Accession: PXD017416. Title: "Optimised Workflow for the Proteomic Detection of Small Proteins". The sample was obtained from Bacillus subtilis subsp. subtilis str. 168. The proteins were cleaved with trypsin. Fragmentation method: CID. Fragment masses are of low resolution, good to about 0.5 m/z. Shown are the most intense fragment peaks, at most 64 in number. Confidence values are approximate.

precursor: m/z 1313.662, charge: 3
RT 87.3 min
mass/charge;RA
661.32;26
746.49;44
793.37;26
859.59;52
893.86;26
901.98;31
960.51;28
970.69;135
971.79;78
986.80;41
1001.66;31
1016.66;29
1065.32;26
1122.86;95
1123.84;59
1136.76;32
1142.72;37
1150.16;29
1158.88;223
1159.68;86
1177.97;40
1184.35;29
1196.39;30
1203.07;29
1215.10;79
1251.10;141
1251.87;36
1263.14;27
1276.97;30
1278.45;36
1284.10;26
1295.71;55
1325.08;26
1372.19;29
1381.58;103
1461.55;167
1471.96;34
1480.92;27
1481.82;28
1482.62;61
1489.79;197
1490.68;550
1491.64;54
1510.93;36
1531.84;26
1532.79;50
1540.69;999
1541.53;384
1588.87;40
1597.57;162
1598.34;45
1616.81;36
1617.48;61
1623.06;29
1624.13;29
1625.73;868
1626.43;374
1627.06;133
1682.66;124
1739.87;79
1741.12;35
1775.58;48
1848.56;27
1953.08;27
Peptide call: FLEADIGITGC(cam)N(deam)FAIADTGSVSLVTNEGN(deam)GRLVSTLPK
Match probability: 45%
Alternatives: FLEADIGITGC(cam)NFAIADTGSVSLVTN(deam)EGN(deam)GRLVSTLPK, 30%
The peaks do not settle the modification site.
Assignments (first sequence): 1540.69 y30++; 1625.73 y32++; 1490.68 y29++; 1158.88 y23++; 1461.55 y28++; 1597.57 y31++; 1251.10 y25++; 970.69 y9; 1682.66 y33++; 1381.58 y27++; 1122.86 y22++; 1739.87 y34++; 1215.10 y24++; 971.79 y9 isotope; 859.59 b8; 1775.58 y35++; 746.49 b7; 986.80 y19++; 1142.72 y11; 960.51 b9; 1848.56 b36++